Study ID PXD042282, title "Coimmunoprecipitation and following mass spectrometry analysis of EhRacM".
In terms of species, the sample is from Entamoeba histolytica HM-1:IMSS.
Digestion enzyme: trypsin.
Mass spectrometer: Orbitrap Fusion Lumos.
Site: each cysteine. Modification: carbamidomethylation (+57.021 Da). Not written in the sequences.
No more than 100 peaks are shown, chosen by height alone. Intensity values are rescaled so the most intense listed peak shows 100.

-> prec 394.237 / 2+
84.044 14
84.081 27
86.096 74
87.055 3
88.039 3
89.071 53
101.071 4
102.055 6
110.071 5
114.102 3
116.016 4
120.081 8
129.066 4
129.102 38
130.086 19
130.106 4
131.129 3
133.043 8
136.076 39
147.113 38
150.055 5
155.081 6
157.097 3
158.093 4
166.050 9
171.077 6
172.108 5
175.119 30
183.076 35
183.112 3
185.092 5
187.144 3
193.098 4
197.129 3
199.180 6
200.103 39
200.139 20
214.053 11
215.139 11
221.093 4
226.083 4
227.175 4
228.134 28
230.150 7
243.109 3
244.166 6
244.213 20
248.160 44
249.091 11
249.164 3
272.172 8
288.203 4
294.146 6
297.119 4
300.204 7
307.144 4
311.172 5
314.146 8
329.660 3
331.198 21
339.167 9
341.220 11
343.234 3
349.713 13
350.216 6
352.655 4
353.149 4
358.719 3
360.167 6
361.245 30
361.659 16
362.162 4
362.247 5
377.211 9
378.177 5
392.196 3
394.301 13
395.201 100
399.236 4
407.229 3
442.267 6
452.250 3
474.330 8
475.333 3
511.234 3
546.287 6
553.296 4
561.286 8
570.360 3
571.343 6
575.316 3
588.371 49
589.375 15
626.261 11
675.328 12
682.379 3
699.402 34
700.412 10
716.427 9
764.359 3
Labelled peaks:
mz,ion
86.096,imm L/I
588.371,y5+
248.160,y2+
200.103,b2+
147.113,y1+
129.102,y1-H2O+
183.076,b2-NH3+
699.402,y6-NH3+
361.245,y3+
228.134,int. NI
84.081,imm K-NH3
200.139,int. NI-CO
130.086,y1-NH3+
589.375,y5+ isotope
84.044,imm Q-NH3
349.713,y6-H2O++
215.139,int. LT
341.220,int. NIL
716.427,y6+
314.146,b3+
474.330,y4+
230.150,y2-H2O+
571.343,y5-NH3+
199.180,int. IL-CO
350.216,y6-H2O++ isotope
442.267,int. NILT
362.247,y3+ isotope
172.108,a2+
101.071,imm Q
130.106,y1-H2O+ isotope
227.175,int. IL
297.119,b3-NH3+
187.144,int. LT-CO
243.109,int. QN
343.234,y3-H2O+
87.055,imm N
570.360,y5-H2O+
249.164,y2+ isotope
358.719,y6++
475.333,y4+ isotope
197.129,int. LT-H2O
Peptide call: AQNILTK
Reliability: 0.99
Also possible: none found
Molecular formula: C34H62N10O11 | Calculated mass: 786.4600 Da | Share of listed intensity explained: 53% | Order not fixed by the main ion series: none